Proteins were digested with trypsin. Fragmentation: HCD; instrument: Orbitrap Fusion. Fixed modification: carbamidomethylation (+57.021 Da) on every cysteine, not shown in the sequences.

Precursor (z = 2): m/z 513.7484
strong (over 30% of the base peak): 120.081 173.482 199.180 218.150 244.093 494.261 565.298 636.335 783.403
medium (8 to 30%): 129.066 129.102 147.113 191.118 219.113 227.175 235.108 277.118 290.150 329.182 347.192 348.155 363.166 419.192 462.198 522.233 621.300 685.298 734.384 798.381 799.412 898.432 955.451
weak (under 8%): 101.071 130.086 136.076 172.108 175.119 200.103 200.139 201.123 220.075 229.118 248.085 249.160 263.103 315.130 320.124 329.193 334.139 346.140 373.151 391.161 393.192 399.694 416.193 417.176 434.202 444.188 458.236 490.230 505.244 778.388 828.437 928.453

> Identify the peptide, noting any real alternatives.
1. AGDFAAFEAK	99%

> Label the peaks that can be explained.
636.335 = y6 | 565.298 = y5 | 244.093 = b3 | 120.081 = imm(F) | 783.403 = y7 | 494.261 = y4 | 218.150 = y2 | 235.108 = int(DF-CO) | 955.451 = y9 | 898.432 = y8 | 363.166 = a4 | 129.066 = b2 | 347.192 = y3 | 191.118 = int(FA-CO) | 219.113 = int(FA) | 329.182 = y3-H2O | 348.155 = int(AFE) | 147.113 = y1 | 290.150 = int(FAA) | 419.192 = int(AAFE) | 129.102 = y1-H2O | 462.198 = b5 | 277.118 = int(FE) | 263.103 = int(DF) | 201.123 = y2-NH3 | 391.161 = b4 | 434.202 = a5 | 101.071 = a2 | 334.139 = int(DFA) | 373.151 = b4-H2O | 130.086 = y1-NH3 | 320.124 = int(GDF) | 444.188 = b5-H2O | 200.139 = y2-H2O

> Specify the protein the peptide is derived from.
UTP--glucose-1-phosphate uridylyltransferase (CHLRE_04g229700v5, A8ITF3), residues 2 to 11.

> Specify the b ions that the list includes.
b2, b3, b4 and b5.

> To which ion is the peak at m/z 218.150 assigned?
The peak at m/z 218.150 is assigned to y2, which represents the last 2 residues (AK), charge 1+.